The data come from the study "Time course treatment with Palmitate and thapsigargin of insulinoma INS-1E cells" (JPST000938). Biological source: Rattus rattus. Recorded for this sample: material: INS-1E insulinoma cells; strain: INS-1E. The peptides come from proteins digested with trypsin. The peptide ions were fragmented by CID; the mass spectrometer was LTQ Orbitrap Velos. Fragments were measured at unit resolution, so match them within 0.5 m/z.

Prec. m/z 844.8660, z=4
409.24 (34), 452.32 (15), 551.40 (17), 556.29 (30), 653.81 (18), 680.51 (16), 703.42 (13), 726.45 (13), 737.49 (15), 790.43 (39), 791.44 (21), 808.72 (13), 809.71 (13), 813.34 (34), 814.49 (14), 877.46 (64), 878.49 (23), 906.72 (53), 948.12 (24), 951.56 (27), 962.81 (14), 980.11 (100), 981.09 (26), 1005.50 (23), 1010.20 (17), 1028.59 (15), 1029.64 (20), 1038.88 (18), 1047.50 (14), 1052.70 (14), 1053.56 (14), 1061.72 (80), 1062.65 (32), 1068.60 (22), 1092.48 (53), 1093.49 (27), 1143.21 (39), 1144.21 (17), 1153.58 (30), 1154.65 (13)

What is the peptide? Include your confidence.
(itraq8)-FVEGVDSDYHDENM(ox)YYSQSSM(ox)FPHR - confident, 99%

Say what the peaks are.
980.11 = b14++, 1061.72 = b15++, 877.46 = y7+, 1092.48 = y9+, 906.72 = b13++, 790.43 = y6+, 1143.21 = b16++, 409.24 = y3+, 556.29 = y4+, 1153.58 = b8+, 951.56 = b6+, 1093.49 = y9+ isotope, 1005.50 = y8+, 878.49 = y7+ isotope, 791.44 = y6+ isotope, 551.40 = b2+, 680.51 = b3+, 737.49 = b4+, 452.32 = b1+, 1052.70 = b15-H2O++, 962.81 = y15++, 1154.65 = b8+ isotope, 703.42 = y5+

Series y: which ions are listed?
y3, y4, y5, y6, y7, y8, y9 and y15.

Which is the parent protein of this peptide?
CCR4-NOT transcription complex, subunit 2 (Cnot2, A0A8I5Y9U2, Rattus norvegicus), residues 42 to 66 (shared; other genes: 1).

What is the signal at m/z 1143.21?
That's b16++ at m/z 1143.21, in other words the first 16 residues (FVEGVDSDYHDENMYY), charge 2+.